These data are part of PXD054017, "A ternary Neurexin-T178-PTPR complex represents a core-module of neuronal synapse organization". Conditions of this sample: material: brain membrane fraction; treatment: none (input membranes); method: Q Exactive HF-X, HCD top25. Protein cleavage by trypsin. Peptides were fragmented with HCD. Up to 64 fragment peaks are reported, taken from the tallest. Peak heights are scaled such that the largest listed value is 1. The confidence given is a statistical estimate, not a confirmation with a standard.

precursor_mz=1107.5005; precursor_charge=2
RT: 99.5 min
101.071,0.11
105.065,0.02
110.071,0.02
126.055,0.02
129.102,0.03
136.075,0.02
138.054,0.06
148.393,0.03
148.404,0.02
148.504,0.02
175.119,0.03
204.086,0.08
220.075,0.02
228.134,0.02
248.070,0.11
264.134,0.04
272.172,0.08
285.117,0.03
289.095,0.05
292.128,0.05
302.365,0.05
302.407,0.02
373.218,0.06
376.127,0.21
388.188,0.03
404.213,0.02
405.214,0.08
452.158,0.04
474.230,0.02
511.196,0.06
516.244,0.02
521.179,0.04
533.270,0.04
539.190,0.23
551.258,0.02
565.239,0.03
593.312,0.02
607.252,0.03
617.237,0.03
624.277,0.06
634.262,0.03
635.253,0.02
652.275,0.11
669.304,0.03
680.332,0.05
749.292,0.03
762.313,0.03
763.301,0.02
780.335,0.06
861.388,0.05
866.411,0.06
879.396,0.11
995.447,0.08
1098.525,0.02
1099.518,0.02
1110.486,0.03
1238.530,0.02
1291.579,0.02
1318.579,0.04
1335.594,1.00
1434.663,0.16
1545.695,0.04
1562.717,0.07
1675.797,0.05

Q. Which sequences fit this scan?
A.
1. SC(cam)QYLQVPQDEWSGYTPR | secure, 99%

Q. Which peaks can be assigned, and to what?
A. 1335.594 = y11, 539.190 = b4, 376.127 = b3, 1434.663 = y12, 879.396 = b7, 101.071 = Q immonium, 652.275 = b5, 248.070 = b2, 995.447 = y8, 405.214 = internal-QYL, 272.172 = y2, 1562.717 = y13, 511.196 = a4, 780.335 = b6, 866.411 = y7, 373.218 = y3, 624.277 = a5, 680.332 = y6, 1675.797 = y14, 292.128 = internal-QY, 861.388 = b7-H2O, 289.095 = internal-C(cam)Q, 533.270 = internal-QYLQ, 521.179 = b4-H2O, 452.158 = internal-C(cam)QY, 1318.579 = y11-NH3, 264.134 = internal-QY-CO, 1545.695 = y13-NH3, 634.262 = b5-H2O, 1110.486 = y9, 175.119 = y1, 565.239 = internal-C(cam)QYL, 762.313 = b6-H2O, 763.301 = b6-NH3, 1238.530 = y10, 136.075 = Y immonium, 228.134 = internal-QV, 220.075 = a2, 635.253 = b5-NH3, 593.312 = y5

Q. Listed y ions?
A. y1, y2, y3, y5, y6, y7, y8, y9, y10, y11, y12, y13 and y14.